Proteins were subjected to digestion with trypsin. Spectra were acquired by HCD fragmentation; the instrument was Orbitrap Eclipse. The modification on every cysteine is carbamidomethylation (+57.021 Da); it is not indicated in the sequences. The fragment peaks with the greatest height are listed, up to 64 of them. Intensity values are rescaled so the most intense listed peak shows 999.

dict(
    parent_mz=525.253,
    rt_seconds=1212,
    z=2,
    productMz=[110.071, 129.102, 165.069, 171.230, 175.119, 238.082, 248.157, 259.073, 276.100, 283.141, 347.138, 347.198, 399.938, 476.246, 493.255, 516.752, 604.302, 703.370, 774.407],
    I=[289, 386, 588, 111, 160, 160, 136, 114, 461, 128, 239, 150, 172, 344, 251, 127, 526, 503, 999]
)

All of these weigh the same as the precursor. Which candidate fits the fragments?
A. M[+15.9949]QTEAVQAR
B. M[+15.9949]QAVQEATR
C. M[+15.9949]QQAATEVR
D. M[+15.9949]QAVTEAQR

B = M[+15.9949]QAVQEATR.

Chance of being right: 99%
Peak identities: y(7) (774.407); y(5) (604.302); y(6) (703.370); b(2) (276.100); y(4) (476.246); p-CH4SO++ (493.255); b(3) (347.138); y(1) (175.119); y(3) (347.198); b(3)-CH4SO (283.141); b(2)-NH3 (259.073)